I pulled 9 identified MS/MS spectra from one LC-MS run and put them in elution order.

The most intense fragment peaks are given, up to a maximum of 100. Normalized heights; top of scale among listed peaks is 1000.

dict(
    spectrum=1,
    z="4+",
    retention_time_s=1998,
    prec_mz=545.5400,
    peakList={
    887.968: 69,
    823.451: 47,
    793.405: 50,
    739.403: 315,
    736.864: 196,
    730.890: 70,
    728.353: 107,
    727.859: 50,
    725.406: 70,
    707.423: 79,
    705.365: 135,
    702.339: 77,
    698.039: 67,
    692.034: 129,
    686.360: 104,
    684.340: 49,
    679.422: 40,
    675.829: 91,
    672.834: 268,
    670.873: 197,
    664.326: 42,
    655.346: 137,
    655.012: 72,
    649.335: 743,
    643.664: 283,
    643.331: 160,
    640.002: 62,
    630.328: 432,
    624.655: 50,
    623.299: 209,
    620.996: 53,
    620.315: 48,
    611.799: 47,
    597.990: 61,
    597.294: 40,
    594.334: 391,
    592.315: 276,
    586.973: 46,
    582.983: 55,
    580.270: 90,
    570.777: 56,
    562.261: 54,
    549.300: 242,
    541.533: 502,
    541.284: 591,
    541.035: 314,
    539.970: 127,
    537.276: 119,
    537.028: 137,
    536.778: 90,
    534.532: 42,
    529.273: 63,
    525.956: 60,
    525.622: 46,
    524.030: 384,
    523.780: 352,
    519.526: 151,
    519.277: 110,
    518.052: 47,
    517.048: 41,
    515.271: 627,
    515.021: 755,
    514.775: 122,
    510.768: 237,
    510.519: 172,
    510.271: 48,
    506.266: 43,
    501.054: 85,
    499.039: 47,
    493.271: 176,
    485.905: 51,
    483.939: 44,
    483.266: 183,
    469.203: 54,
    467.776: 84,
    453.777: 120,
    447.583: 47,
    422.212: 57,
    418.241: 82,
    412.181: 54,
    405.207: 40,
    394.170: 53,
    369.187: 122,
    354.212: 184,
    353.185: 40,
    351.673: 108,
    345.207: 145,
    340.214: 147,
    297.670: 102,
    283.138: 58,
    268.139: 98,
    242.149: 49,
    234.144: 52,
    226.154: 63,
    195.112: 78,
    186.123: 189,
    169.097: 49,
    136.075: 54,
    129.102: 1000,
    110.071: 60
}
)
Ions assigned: 234.144 = y2 +KS, 405.207 = y4 +NG, 702.339 = y7 +PAE, 351.673 = y7++, 623.299 = y11++, 672.834 = y12++ +V, 736.864 = y13++ +Q, 793.405 = y14++ +I, 529.273 = y14+++, 268.139 = b2 +[-17.0265]-QR, 369.187 = b3 +T, 594.334 = b5 +PK, 297.670 = b5++, 707.423 = b6 +I, 354.212 = b6++, 418.241 = b7++ +Q, 467.776 = b8++ +V, 670.873 = b11++ +YSR, 447.583 = b11+++, 739.403 = b12++ +H, 493.271 = b12+++, 525.622 = b13+++ +P, 823.451 = b14++ +A, 887.968 = b15++ +E, 592.315 = b15+++, 630.328 = b16+++ +N, 649.335 = b17+++ +G, 692.034 = b18+++ +K, 664.326 = y12-NH3++, 727.859 = y13-H2O++, 728.353 = y13-NH3++, 345.207 = b6-H2O++, 730.890 = b12-NH3++, 679.422 = a6, 541.035 = p-H2O++++, 541.284 = p-NH3++++, 169.097 = internal PA, 186.123 = internal GK, 226.154 = internal PK, 242.149 = internal IQ, 412.181 = internal PAEN, 469.203 = internal PAENG, 597.294 = internal PAENGK, 110.071 = immonium H, 136.075 = immonium Y, 525.956 = b13+++ isotope, 541.533 = p-NH3++++ isotope
Peptide matches:
1. [-17.0265]-QRTPKIQVYSRHPAENGKS | 99%

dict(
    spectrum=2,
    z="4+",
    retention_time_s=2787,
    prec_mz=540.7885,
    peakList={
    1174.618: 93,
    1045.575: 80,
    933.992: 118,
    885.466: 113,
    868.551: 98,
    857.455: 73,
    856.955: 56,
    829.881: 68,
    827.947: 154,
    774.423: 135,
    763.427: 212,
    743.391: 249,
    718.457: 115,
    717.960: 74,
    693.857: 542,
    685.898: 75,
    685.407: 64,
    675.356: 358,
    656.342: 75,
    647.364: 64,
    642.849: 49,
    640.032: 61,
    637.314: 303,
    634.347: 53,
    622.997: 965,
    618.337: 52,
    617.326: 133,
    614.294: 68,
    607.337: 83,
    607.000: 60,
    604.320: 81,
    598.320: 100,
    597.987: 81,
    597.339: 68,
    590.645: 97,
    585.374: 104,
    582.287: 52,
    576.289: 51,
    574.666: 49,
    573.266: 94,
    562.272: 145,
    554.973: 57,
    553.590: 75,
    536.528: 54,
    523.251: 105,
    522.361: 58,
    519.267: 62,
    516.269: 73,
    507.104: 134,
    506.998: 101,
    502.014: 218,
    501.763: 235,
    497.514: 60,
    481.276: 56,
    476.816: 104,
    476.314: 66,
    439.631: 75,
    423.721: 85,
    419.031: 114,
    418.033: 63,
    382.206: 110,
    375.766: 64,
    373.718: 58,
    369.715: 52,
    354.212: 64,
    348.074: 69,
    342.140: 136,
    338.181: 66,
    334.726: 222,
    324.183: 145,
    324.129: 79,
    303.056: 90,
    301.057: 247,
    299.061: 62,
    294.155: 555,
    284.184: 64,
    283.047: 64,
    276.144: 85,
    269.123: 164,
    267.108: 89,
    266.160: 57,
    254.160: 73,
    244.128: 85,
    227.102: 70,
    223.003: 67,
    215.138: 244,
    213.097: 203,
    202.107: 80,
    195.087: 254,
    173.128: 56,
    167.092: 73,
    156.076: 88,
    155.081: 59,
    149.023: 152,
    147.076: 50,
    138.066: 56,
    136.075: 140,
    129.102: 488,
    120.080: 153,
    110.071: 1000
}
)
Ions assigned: 213.097 = y2 +HG, 342.140 = y3 +E, 573.266 = y10++, 637.314 = y11++ +K, 693.857 = y12++ +I, 743.391 = y13++ +V, 856.955 = y15++ +NL, 885.466 = y16++ +G, 590.645 = y16+++, 933.992 = y17++ +P, 622.997 = y17+++, 501.763 = y18++++ +H, 294.155 = b3 +VGH, 562.272 = b6 +PGN, 675.356 = b7 +L, 338.181 = b7++, 774.423 = b8 +V, 607.000 = b17+++, 195.087 = y2-H2O, 324.129 = y3-H2O, 276.144 = b3-H2O, 129.102 = a2, 266.160 = a3, 647.364 = a7, 536.528 = p-NH3++++, 155.081 = internal PG, 267.108 = internal EH, 269.123 = internal PGN, 382.206 = internal PGNL, 481.276 = internal PGNLV, 519.267 = internal QRFS, 110.071 = immonium H, 120.080 = immonium F, 502.014 = y18++++ isotope, 607.337 = b17+++ isotope, 857.455 = y15++ isotope
Peptide matches:
1. VGHPGNLVIKQRFSGIDEHG | 99%

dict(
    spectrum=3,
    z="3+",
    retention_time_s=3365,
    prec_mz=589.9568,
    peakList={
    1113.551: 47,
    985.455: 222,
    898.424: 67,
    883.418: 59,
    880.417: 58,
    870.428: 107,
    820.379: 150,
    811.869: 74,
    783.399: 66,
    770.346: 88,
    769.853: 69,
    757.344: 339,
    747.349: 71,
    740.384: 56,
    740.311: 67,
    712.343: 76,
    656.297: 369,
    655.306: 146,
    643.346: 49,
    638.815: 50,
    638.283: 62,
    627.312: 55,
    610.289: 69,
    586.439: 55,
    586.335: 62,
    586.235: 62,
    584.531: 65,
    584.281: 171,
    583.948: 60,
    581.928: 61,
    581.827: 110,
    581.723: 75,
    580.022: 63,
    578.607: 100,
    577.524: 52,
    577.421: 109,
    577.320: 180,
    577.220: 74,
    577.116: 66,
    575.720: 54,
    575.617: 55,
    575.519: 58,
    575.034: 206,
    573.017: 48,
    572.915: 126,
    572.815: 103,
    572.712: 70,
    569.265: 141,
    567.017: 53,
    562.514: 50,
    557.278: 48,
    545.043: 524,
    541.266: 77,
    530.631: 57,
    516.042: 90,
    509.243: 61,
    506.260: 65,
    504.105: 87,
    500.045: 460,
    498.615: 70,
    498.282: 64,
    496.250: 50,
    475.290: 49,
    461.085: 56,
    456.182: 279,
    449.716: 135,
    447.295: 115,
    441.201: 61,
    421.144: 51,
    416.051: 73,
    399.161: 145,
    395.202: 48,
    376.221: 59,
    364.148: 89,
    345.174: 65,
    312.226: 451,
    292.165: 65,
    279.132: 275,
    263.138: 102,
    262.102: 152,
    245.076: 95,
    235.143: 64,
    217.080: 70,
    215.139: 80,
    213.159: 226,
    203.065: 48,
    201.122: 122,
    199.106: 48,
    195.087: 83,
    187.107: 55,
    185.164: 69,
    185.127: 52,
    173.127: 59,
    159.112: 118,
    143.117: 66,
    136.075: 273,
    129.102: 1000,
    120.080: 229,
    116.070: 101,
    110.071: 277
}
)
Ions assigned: 262.102 = y2 +NE, 399.161 = y3 +H, 456.182 = y4 +G, 569.265 = y5 +L, 656.297 = y6 +S, 757.344 = y7 +T, 870.428 = y8 +L, 985.455 = y9 +D, 1113.551 = y10 +K, 557.278 = y10++, 638.815 = y11++ +Y, 712.343 = y12++ +F, 769.853 = y13++ +D, 820.379 = y14++ +T, 345.174 = b3 +KTD, 655.306 = b5 +FY, 783.399 = b6 +K, 898.424 = b7 +D, 449.716 = b7++, 506.260 = b8++ +L, 245.076 = y2-NH3, 740.311 = y7-NH3, 811.869 = y14-NH3++, 638.283 = b5-NH3, 880.417 = b7-H2O, 441.201 = b7-NH3++, 627.312 = a5, 583.948 = p-H2O+++, 584.281 = p-NH3+++, 364.148 = internal TDF, 395.202 = internal SLGH, 110.071 = immonium H, 120.080 = immonium F, 136.075 = immonium Y
Peptide matches:
1. KTDFYKDLTSLGHNE | 99%

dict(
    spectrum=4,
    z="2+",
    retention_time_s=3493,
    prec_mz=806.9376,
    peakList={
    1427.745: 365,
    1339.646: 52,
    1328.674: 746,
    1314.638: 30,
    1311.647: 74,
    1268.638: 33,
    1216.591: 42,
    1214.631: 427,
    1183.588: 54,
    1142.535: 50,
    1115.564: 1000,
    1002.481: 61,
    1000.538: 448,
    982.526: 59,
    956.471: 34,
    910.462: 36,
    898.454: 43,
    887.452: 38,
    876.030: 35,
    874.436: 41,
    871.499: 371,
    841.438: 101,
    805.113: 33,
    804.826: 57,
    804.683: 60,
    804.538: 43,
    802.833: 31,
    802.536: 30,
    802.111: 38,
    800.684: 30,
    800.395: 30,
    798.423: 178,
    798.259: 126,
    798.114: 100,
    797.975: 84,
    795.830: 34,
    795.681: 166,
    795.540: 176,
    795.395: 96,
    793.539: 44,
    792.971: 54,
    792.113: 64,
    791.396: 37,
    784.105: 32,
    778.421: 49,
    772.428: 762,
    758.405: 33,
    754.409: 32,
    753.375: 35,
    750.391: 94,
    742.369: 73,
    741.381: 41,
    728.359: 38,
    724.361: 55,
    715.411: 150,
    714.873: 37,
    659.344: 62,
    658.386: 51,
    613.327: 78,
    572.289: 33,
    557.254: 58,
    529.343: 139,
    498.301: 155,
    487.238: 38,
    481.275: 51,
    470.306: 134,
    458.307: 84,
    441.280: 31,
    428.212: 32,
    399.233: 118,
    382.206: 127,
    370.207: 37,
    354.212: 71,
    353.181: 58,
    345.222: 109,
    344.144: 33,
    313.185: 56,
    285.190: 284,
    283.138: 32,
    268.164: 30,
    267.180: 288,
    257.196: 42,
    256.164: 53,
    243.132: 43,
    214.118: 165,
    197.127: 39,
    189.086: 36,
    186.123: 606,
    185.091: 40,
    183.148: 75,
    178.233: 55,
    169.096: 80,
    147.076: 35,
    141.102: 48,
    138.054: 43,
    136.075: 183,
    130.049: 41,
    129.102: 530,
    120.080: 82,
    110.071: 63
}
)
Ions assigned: 345.222 = y3 +GRL, 458.307 = y4 +L, 529.343 = y5 +A, 658.386 = y6 +E, 715.411 = y7 +G, 772.428 = y8 +G, 871.499 = y9 +V, 1000.538 = y10 +E, 1115.564 = y11 +D, 1214.631 = y12 +V, 1328.674 = y13 +N, 1427.745 = y14 +V, 778.421 = y15++ +K, 186.123 = b2 +GK, 285.190 = b3 +V, 399.233 = b4 +N, 498.301 = b5 +V, 613.327 = b6 +D, 742.369 = b7 +E, 841.438 = b8 +V, 898.454 = b9 +G, 1268.638 = b13, 741.381 = b15++ +GR, 441.280 = y4-NH3, 982.526 = y10-H2O, 1311.647 = y13-NH3, 169.096 = b2-NH3, 267.180 = b3-H2O, 268.164 = b3-NH3, 382.206 = b4-NH3, 481.275 = b5-NH3, 724.361 = b7-H2O, 257.196 = a3, 470.306 = a5, 798.423 = p-NH3++, 214.118 = internal VN, 313.185 = internal VNV, 344.144 = internal VDE, 428.212 = internal VNVD
Peptide matches:
1. GKVNVDEVGGEALGRL | 99%

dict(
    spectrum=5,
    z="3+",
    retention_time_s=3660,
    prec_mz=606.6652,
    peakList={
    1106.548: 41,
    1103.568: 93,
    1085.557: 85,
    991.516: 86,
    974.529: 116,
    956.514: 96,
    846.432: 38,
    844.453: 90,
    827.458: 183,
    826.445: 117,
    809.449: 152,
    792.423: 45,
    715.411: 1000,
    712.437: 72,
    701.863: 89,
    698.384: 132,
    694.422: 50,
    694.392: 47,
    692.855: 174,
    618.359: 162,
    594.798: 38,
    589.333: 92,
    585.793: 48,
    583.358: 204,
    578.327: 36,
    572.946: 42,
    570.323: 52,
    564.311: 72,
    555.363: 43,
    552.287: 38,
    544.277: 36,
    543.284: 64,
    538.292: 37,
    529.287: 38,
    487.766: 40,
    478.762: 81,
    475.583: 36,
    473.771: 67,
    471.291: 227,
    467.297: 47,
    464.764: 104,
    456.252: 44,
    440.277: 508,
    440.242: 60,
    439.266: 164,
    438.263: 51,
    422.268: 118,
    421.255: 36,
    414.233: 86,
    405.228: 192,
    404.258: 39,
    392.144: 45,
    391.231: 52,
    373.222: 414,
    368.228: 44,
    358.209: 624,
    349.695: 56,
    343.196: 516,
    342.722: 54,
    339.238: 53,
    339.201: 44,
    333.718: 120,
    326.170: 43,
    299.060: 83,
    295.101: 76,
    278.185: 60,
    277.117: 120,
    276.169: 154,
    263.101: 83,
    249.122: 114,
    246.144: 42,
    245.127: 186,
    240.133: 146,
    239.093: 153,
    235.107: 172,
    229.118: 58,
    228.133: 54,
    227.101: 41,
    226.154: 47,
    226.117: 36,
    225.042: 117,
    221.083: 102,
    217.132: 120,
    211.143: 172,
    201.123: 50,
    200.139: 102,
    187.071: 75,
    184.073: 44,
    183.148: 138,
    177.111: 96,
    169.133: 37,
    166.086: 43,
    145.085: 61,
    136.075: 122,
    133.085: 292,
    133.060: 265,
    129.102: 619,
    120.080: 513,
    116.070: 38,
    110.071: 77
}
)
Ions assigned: 133.060 = y1 +N, 246.144 = y2 +I, 343.196 = y3 +P, 471.291 = y4 +K, 618.359 = y5 +F, 715.411 = y6 +P, 358.209 = y6++, 844.453 = y7 +E, 991.516 = y8 +F, 1106.548 = y9 +D, 712.437 = b6, 827.458 = b7 +D, 414.233 = b7++, 974.529 = b8 +F, 487.766 = b8++, 1103.568 = b9 +E, 552.287 = b9++, 228.133 = y2-H2O, 229.118 = y2-NH3, 326.170 = y3-NH3, 698.384 = y6-NH3, 349.695 = y6-NH3++, 826.445 = y7-H2O, 240.133 = b2-H2O, 368.228 = b3-H2O, 467.297 = b4-H2O, 694.422 = b6-H2O, 809.449 = b7-H2O, 405.228 = b7-H2O++, 956.514 = b8-H2O, 478.762 = b8-H2O++, 1085.557 = b9-H2O, 543.284 = b9-H2O++, 183.148 = internal PI-CO, 211.143 = internal PI, 217.132 = internal PF-CO, 226.154 = internal KP, 227.101 = internal EP, 235.107 = internal DF-CO, 245.127 = internal PF, 249.122 = internal FE-CO, 263.101 = internal DF, 276.169 = internal FK, 277.117 = internal FE, 339.238 = internal KPI, 373.222 = internal PFK, 392.144 = internal DFE, 583.358 = internal PFKPI, 120.080 = immonium F
Peptide matches:
1. EKKVNIDFEPFKPIN | 99%

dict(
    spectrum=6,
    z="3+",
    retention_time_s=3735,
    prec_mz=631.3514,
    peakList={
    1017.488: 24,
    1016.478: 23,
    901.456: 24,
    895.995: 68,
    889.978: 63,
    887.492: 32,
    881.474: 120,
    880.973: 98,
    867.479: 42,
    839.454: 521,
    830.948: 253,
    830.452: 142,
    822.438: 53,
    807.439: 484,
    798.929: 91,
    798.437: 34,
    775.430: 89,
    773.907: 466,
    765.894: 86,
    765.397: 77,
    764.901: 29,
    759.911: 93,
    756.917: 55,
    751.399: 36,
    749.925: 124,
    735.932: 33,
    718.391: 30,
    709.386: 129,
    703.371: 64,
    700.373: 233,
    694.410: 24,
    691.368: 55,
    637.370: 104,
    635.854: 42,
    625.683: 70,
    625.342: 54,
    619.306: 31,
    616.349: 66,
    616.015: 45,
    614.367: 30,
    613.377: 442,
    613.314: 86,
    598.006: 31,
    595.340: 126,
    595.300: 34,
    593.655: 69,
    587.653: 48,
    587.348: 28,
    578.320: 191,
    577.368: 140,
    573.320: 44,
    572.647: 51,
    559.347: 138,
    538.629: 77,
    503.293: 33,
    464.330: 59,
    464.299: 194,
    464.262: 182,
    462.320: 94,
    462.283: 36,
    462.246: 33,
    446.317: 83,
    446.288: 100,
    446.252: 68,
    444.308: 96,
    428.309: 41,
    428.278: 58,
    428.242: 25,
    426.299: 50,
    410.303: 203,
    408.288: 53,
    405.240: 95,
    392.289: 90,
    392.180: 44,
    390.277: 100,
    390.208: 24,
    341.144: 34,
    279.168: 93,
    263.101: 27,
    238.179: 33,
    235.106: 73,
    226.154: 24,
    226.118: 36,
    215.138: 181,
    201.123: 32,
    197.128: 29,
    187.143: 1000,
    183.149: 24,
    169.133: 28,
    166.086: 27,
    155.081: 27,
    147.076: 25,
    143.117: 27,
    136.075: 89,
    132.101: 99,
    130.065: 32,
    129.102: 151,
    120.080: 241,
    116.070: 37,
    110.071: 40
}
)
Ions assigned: 132.101 = y1 +L, 279.168 = y2 +F, 619.306 = y5 +PQD, 718.391 = y11++, 839.454 = y13++ +EL, 895.995 = y14++ +I, 215.138 = b2 +TI, 573.320 = b9++, 637.370 = b10++ +K, 749.925 = b12++ +PQ, 807.439 = b13++ +D, 880.973 = b14++ +F, 709.386 = y11-H2O++, 830.452 = y13-H2O++, 830.948 = y13-NH3++, 197.128 = b2-H2O, 798.437 = b13-H2O++, 798.929 = b13-NH3++, 187.143 = a2, 625.342 = p-H2O+++, 226.118 = internal PQ, 226.154 = internal KP, 235.106 = internal DF-CO, 263.101 = internal DF, 341.144 = internal PQD, 120.080 = immonium F, 625.683 = p-H2O+++ isotope, 881.474 = b14++ isotope
Peptide matches:
1. TIELRTFQRKPQDFL | 99%

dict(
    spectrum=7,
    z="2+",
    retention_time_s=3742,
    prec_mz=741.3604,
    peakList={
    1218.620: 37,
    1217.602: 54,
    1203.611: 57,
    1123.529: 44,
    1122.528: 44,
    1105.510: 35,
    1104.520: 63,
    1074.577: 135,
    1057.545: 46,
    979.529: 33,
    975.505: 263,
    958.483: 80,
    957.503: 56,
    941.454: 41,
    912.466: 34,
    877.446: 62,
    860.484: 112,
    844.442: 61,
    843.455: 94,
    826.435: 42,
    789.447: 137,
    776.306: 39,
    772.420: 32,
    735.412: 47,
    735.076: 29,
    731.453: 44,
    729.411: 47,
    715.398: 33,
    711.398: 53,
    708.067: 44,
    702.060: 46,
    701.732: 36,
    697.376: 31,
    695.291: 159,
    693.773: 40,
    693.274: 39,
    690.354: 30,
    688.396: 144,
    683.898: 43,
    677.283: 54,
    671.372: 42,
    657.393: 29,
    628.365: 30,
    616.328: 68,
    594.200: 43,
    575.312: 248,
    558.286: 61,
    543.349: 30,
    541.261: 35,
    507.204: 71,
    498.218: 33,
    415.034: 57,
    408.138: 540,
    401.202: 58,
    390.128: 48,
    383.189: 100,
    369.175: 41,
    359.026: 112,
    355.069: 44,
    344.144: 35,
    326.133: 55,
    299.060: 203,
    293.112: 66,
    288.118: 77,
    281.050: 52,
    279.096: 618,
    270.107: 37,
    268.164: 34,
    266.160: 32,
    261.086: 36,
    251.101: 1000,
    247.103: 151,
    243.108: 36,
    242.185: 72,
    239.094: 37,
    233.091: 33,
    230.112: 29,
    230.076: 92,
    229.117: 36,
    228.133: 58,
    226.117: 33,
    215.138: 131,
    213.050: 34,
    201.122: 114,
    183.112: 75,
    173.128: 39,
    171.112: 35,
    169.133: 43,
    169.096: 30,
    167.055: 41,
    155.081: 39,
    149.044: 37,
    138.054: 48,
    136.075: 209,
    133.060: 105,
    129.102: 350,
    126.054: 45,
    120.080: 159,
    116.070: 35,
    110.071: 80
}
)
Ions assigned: 133.060 = y1 +N, 247.103 = y2 +N, 575.312 = y5 +KSL, 688.396 = y6 +L, 789.447 = y7 +T, 860.484 = y8 +A, 975.505 = y9 +D, 1074.577 = y10 +V, 1203.611 = y11 +E, 279.096 = b2 +DY, 408.138 = b3 +E, 507.204 = b4 +V, 693.274 = b6 +DA, 1122.528 = b10, 230.076 = y2-NH3, 558.286 = y5-NH3, 671.372 = y6-NH3, 772.420 = y7-NH3, 843.455 = y8-NH3, 957.503 = y9-H2O, 958.483 = y9-NH3, 1057.545 = y10-NH3, 261.086 = b2-H2O, 390.128 = b3-H2O, 776.306 = b7-H2O, 1104.520 = b10-H2O, 1105.510 = b10-NH3, 1217.602 = b11-H2O, 251.101 = a2, 173.128 = internal SL-CO, 183.112 = internal SL-H2O, 201.122 = internal SL, 215.138 = internal TL, 228.133 = internal LN, 229.117 = internal EV, 242.185 = internal LK, 270.107 = internal DAT-H2O, 288.118 = internal DAT, 293.112 = internal YE, 326.133 = internal EVD-H2O, 344.144 = internal EVD, 401.202 = internal DATL, 136.075 = immonium Y, 1123.529 = b10 isotope
Peptide matches:
1. DYEVDATLKSLNN | 99%

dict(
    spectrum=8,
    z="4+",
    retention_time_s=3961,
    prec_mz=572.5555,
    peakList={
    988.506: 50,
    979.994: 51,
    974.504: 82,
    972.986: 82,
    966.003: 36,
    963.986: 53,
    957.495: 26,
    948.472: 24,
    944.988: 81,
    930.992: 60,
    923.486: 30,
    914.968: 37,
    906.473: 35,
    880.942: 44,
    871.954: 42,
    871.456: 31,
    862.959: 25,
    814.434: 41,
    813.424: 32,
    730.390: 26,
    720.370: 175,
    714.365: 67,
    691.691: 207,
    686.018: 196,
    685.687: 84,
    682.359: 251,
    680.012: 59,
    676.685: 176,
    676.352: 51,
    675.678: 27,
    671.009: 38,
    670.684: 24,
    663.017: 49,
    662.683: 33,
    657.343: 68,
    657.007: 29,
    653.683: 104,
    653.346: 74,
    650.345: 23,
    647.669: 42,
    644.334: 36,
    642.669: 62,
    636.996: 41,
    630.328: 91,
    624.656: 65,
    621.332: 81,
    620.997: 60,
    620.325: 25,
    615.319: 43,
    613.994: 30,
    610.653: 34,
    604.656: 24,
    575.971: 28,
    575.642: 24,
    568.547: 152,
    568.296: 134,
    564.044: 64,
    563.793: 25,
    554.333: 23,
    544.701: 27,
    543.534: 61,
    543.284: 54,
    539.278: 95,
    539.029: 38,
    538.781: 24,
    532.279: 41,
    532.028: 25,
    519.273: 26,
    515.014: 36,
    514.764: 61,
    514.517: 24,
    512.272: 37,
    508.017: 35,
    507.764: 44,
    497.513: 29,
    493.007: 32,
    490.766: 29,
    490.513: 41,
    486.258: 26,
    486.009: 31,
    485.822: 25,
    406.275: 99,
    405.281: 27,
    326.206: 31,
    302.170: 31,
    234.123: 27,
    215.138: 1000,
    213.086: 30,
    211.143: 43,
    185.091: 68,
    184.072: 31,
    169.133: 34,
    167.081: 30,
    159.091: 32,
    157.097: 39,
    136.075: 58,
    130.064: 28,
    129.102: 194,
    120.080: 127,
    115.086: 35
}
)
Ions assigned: 215.138 = y2 +PV, 302.170 = y3 +S, 974.504 = y8, 630.328 = y10++ +ER, 730.390 = y12++ +IS, 720.370 = y17+++, 657.343 = b10++, 814.434 = b12++ +WK, 871.456 = b13++ +N, 944.988 = b14++ +F, 662.683 = b15+++ +P, 691.691 = b16+++ +S, 568.296 = p-NH3++++, 120.080 = immonium F, 159.091 = immonium W, 568.547 = p-NH3++++ isotope, 663.017 = b15+++ isotope, 871.954 = b13++ isotope
Peptide matches:
1. KWDRELISERWKNFPSPV | 99%

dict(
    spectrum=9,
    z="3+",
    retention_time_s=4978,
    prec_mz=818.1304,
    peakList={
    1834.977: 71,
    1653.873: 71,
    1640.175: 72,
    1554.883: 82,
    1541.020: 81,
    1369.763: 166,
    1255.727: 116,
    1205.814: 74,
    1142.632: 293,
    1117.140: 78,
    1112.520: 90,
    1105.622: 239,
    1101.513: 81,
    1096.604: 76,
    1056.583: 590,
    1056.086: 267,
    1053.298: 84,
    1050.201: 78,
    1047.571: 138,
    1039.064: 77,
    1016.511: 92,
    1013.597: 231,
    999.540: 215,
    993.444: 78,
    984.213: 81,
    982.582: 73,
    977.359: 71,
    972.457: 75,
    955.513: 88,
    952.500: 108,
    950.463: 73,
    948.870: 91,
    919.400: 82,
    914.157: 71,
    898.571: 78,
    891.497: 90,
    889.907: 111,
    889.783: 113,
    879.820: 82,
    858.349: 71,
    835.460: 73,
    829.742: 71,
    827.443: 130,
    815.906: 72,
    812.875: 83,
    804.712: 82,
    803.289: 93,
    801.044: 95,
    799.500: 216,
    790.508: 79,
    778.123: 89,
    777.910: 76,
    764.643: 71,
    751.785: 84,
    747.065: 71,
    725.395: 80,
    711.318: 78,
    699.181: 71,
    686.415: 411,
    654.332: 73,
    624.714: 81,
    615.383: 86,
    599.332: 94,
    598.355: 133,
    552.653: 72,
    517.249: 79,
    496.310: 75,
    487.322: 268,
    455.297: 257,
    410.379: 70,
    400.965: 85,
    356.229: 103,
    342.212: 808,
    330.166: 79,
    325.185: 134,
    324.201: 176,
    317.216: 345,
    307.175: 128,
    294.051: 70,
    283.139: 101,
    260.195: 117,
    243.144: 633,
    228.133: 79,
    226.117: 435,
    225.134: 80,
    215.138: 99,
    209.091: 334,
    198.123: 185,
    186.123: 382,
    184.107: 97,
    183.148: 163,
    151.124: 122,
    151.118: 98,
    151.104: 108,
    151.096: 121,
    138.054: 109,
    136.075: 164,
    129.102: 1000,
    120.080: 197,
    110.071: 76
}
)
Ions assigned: 260.195 = y2 +KL, 317.216 = y3 +G, 487.322 = y5 +GI, 615.383 = y6 +Q, 686.415 = y7 +A, 799.500 = y8 +I, 898.571 = y9 +V, 1013.597 = y10 +D, 1142.632 = y11 +E, 1255.727 = y12 +I, 1369.763 = y13 +N, 1554.883 = y15 +GK, 891.497 = y17++ +LN, 999.540 = y19++ +SE, 1056.086 = y20++ +I, 1105.622 = y21++ +V, 243.144 = b2 +NK, 342.212 = b3 +V, 455.297 = b4 +I, 955.513 = b9, 599.332 = b11++ +KN, 777.910 = b14++ +IED, 1653.873 = b15 +V, 827.443 = b15++, 598.355 = y6-NH3, 1047.571 = y20-NH3++, 1096.604 = y21-H2O++, 225.134 = b2-H2O, 226.117 = b2-NH3, 324.201 = b3-H2O, 325.185 = b3-NH3, 186.123 = internal GK, 228.133 = internal LN, 330.166 = internal ISE, 356.229 = internal KNI, 1056.583 = y20++ isotope
Peptide matches:
1. NKVISELNGKNIEDVIAQGIGKL | 99%

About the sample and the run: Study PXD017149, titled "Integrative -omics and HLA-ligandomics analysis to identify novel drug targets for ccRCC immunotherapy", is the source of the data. The biological material was derived from Homo sapiens. Enzyme: none (no digestion step). Acquisition: HCD on LTQ Orbitrap.